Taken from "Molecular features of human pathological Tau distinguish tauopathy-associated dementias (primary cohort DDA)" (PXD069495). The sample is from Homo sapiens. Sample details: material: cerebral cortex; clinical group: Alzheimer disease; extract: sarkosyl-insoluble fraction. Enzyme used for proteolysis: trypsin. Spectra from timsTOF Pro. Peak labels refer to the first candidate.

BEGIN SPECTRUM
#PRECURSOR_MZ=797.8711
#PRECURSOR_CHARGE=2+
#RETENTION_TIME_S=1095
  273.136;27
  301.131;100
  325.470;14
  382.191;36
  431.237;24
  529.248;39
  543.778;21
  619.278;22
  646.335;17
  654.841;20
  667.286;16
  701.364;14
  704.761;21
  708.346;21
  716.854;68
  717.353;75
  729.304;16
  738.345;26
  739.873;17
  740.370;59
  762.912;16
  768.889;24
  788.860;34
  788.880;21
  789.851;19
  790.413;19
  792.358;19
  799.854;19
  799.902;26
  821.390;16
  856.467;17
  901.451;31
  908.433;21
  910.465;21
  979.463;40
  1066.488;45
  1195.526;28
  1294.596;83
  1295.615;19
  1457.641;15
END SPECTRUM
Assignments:
y7	821.390
y8	908.433
y9	979.463
y10	1066.488
y11	1195.526
y12	1294.596
y13	1457.641
b2	301.131
b4	529.248
b3-H2O	382.191
a2	273.136
precursor-H2O++	788.860
Peptide: HYVESASSQSGC(pam)LR 99%
Modified residues: propionamide on C12
Formula: C65H103N21O24S
Calculated mass: 1593.7206 Da
Mass error: +4.4 ppm
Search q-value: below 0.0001
From protein: N-terminal EF-hand calcium-binding protein 1 (NECAB1, Q8N987)
Protein positions: 274-287
Species: Homo sapiens
Precursor neutral mass: 1593.728 Da